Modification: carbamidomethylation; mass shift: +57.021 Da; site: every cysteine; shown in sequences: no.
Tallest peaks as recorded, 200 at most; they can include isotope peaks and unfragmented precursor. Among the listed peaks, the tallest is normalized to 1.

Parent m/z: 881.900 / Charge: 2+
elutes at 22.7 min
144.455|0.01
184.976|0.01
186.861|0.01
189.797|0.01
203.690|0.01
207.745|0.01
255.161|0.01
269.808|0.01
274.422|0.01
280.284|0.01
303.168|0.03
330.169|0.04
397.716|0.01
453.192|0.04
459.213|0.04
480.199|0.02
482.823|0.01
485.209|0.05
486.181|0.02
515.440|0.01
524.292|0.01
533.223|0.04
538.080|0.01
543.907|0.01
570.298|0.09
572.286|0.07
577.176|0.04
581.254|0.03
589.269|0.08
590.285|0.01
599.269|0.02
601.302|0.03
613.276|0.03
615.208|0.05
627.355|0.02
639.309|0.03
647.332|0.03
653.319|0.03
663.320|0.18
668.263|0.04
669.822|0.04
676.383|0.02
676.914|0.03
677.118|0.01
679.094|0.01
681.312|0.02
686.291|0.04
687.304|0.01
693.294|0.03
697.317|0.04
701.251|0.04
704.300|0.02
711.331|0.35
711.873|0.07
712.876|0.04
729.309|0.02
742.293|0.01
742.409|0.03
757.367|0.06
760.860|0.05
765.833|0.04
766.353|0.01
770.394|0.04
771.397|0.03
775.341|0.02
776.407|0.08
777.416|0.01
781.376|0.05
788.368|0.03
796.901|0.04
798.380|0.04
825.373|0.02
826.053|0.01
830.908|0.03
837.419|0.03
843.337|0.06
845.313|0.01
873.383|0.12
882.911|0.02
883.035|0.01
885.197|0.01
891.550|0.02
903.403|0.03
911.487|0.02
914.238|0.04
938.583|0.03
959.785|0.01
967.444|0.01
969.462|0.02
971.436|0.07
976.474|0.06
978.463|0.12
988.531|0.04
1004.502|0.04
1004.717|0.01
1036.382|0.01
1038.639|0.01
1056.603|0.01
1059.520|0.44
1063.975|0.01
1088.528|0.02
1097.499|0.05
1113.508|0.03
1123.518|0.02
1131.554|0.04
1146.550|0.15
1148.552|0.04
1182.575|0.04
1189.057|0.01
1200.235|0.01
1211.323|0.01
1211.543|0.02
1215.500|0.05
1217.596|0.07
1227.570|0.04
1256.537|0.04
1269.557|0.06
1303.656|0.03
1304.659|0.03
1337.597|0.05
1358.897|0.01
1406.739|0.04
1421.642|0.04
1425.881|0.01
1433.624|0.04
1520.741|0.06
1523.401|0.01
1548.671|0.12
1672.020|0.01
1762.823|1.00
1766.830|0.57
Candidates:
* TIDESASPDAIQTVCR, 90%
Modifications: only the fixed ones
Formula: C71H119N21O29S
Monoisotopic mass: 1761.8203 Da
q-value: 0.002
Species: Periconia digitata
Observed mass: 1761.785 Da
Termini: one end was not made by the enzyme
Order taken from the database: T1-I2, P8-A10, Q12-R16
Identified fragments: [(1762.823, "precursor"), (1059.520, "y(9)"), (663.320, "y(5)"), (1146.550, "y(10)"), (1548.671, "y(14)"), (873.383, "precursor-NH3++"), (776.407, "y(6)"), (1217.596, "y(11)"), (765.833, "y(14)-H2O++"), (459.213, "b(4)"), (330.169, "b(3)"), (686.291, "b(7)-H2O"), (704.300, "b(7)"), (599.269, "b(6)-H2O"), (1211.543, "b(12)-NH3"), (777.416, "y(6) isotope")]

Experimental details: Biological source: Periconia digitata. The sample: strain: Y3 (CNCM I-4278); material: mycelium. Proteolysis: trypsin. Data acquired on timsTOF Pro.